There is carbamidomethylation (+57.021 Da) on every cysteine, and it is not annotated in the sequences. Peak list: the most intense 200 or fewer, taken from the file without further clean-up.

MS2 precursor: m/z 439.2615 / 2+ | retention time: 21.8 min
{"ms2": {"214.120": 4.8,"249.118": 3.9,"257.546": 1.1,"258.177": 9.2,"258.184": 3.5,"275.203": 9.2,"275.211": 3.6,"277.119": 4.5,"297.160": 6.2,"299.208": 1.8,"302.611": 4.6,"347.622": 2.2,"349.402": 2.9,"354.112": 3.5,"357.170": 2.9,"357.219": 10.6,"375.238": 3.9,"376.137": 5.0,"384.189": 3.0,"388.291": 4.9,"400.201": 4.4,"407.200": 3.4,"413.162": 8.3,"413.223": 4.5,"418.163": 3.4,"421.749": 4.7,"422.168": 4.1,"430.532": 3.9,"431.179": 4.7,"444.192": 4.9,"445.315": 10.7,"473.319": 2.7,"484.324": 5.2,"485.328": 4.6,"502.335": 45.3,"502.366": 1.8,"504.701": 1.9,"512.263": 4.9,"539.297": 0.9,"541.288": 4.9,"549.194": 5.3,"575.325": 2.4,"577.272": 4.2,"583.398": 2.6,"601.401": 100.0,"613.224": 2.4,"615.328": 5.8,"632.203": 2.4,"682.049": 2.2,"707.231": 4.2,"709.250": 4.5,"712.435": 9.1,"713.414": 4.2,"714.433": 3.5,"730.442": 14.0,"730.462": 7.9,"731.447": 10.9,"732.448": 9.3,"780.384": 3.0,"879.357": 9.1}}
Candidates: {"FEVGGIKK": 0.99}
Theoretical neutral mass: 876.5069 Da
Backbone bonds with an ion: 6 of 7
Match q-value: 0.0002
Neutral mass: 876.508 Da
Order not fixed by the main ion series: none
Interpreted peaks:
- VGG internal, 214.120
- y2-NH3, 258.184
- y2, 275.211
- b2, 277.119
- GIK internal, 299.208
- y7-NH3^2+, 357.219
- y3, 388.291
- y4, 445.315
- y5, 502.335
- y6, 601.401
- y7-H2O, 712.435
- y7-NH3, 713.414
- y7, 730.442
- y7 M+1, 731.447
- y7 M+2, 732.448

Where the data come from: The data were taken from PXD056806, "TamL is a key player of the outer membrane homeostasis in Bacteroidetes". The sample derives from Flavobacterium johnsoniae. Sample conditions: medium: CYE medium. Cleavage enzyme: trypsin. Note that the instrument was timsTOF Pro.